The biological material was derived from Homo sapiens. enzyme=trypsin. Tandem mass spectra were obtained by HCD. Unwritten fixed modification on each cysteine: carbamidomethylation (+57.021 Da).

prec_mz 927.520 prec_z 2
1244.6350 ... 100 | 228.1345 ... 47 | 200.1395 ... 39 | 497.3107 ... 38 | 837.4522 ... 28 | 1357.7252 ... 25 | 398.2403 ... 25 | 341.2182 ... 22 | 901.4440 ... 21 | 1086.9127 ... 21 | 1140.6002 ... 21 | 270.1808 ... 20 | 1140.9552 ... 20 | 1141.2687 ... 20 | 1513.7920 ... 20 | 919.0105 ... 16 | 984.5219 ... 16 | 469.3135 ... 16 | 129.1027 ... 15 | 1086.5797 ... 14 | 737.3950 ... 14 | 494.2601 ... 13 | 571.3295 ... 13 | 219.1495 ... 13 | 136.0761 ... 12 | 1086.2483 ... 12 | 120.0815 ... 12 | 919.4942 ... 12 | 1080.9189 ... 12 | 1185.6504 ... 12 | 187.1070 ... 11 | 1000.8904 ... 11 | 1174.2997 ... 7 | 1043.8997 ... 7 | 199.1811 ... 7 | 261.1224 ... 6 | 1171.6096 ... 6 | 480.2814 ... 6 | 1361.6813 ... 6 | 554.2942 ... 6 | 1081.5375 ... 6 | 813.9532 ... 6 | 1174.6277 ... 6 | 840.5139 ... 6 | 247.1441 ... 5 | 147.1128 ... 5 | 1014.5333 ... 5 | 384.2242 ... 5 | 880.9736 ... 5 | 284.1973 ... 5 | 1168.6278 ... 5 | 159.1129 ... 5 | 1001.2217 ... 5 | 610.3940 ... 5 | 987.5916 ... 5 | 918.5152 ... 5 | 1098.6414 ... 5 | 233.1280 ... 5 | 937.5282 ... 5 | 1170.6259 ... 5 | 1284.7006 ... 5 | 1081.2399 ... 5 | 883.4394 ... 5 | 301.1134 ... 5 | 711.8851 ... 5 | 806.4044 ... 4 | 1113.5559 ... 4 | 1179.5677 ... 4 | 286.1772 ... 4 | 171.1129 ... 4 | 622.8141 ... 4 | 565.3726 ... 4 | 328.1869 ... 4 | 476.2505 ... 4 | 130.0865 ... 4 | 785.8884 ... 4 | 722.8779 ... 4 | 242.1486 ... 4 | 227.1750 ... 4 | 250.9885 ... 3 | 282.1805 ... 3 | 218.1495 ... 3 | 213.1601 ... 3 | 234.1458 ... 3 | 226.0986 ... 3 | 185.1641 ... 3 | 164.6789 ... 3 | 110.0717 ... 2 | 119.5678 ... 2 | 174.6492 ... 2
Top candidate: NIIGVIPYFPYSKQSK (99%)
Elemental formula: C89H136N20O23; Share of listed intensity explained: 55%; Bonds covered: 9 of 15; From protein: Phosphoribosyl pyrophosphate synthase-associated protein 1 (PRPSAP1, Q14558); Observed mass: 1853.025 Da
Fragment ions: 120.0815 (imm. F); 129.1027 (y1-H2O); 130.0865 (y1-NH3); 136.0761 (imm. Y); 147.1128 (y1); 171.1129 (internal IG); 185.1641 (internal VI-CO); 199.1811 (internal II-CO); 200.1395 (a2); 213.1601 (internal VI); 227.1750 (internal II); 228.1345 (b2); 233.1280 (internal PY-CO); 234.1458 (y2); 261.1224 (internal PY); 270.1808 (internal IGV); 284.1973 (internal IIG); 341.2182 (b3); 398.2403 (b4); 469.3135 (a5); 476.2505 (internal PYSK); 480.2814 (b5-NH3); 497.3107 (b5); 610.3940 (b6); 622.8141 (y10++); 813.9532 (y14++); 837.4522 (y7); 918.5152 (parent-H2O++); 919.0105 (parent-NH3++); 984.5219 (y8); 1244.6350 (y10); 1357.7252 (y11); 1513.7920 (y13)